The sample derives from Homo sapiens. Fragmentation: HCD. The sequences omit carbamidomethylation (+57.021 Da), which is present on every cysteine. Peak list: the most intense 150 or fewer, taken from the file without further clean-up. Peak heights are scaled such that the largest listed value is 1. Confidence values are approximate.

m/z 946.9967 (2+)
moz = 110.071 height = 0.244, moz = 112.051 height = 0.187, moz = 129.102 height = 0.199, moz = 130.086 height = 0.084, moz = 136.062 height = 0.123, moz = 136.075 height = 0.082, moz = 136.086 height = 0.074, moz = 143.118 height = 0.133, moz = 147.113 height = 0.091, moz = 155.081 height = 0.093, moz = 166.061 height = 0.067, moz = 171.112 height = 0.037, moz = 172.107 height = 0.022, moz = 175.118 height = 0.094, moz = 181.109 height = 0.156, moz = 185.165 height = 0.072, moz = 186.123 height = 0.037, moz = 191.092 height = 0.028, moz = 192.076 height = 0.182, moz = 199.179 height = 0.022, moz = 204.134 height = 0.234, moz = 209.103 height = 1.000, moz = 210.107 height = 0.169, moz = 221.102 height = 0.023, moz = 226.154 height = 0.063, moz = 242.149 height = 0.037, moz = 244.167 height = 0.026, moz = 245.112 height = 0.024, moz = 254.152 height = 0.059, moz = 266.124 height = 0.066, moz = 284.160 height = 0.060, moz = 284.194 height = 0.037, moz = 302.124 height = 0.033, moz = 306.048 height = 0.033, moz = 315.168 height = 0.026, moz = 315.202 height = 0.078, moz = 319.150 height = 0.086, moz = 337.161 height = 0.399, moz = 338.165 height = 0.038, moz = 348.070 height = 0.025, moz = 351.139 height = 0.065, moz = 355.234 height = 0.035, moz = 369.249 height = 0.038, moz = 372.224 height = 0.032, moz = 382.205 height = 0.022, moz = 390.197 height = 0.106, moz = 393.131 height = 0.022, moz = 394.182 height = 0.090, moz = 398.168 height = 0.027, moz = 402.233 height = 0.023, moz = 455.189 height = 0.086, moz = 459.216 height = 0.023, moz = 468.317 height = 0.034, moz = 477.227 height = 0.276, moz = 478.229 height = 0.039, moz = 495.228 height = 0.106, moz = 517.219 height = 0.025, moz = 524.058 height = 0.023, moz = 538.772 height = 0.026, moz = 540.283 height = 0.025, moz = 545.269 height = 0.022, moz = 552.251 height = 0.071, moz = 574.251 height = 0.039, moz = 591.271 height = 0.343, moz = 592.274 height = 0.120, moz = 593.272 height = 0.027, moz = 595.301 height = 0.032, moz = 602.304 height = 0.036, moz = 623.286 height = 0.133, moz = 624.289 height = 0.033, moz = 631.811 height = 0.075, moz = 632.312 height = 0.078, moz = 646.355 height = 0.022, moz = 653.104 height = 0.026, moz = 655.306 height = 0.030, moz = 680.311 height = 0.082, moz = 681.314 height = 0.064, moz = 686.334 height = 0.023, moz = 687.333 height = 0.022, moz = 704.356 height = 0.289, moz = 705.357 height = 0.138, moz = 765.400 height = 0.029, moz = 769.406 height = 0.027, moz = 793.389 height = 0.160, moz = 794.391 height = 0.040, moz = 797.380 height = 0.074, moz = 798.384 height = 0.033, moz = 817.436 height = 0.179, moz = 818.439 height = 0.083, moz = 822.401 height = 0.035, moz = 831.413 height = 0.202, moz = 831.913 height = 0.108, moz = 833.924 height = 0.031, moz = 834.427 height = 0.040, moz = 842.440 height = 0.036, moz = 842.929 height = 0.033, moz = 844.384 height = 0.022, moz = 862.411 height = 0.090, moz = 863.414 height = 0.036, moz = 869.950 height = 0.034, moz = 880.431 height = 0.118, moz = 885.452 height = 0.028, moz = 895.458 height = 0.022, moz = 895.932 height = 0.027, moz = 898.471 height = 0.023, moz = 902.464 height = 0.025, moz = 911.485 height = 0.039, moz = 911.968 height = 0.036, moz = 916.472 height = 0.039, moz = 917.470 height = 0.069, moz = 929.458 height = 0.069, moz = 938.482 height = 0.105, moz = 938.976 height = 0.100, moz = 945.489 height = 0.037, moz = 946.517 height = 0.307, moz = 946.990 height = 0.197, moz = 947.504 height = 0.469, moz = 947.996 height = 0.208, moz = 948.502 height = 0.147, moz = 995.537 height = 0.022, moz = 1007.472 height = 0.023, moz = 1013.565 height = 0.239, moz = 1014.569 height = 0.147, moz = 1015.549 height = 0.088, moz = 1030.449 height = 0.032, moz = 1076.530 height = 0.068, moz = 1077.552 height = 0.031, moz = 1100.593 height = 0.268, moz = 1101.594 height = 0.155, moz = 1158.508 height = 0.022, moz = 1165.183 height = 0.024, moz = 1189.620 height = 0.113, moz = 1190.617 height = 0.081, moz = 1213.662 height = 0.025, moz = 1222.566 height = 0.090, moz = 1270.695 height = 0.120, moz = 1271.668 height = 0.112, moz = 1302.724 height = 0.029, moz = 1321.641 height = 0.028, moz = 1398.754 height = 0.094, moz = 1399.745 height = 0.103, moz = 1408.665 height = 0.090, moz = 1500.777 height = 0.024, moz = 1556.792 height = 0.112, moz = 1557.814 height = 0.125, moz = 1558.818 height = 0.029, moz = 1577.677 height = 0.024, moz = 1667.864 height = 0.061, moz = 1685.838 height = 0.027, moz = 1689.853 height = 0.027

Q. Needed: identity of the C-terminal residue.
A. It is lysine (K).

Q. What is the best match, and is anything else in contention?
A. AHQGTGAGISPVILNSGEGK (confidence 99%)

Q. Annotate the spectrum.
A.
b2 209.103
b3 337.161
y6 591.271
y7 704.356
y5 477.227
y11 1100.593
H immonium 110.071
y10 1013.565
y2 204.134
y1-H2O 129.102
precursor++ 946.990
y8 817.436
b2 13C 210.107
b9 793.389
a2 181.109
y11 13C 1101.594
y10 13C 1014.569
y7 13C 705.357
b7 623.286
int(GI-CO) 143.118
y6 13C 592.274
y13 1270.695
b10 880.431
b13 1189.620
y4 390.197
b5 495.228
precursor-NH3++ 938.482
b15-NH3 1399.745
precursor-NH3++ 13C 938.976
y15 1398.754
y1 147.113
b4 394.182
b10-H2O 862.411
b3-H2O 319.150
y1-NH3 130.086
y8 13C 818.439
b8 680.311
b13 13C 1190.617
b6 552.251
int(HQ) 266.124
b8 13C 681.314
y18-NH3 1667.864
int(SPV) 284.160
b9 13C 794.391
y18-NH3++ 834.427
y5 13C 478.229
y19++ 911.485
y6-NH3 574.251
b3 13C 338.165
int(GI) 171.112
int(AGI) 242.149
y2-H2O 186.123
b10-H2O 13C 863.414
b7 13C 624.289
b14 1302.724
a9 765.400
b2-H2O 191.092
y6 13C2 593.272
b18 1689.853
b12++ 538.772
y3-H2O 315.168
y19-H2O++ 902.464
y12 1213.662
y5-H2O 459.216
y10-H2O 995.537

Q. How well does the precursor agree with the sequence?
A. The theoretical m/z is 946.9949, which gives an error of +1.9 ppm.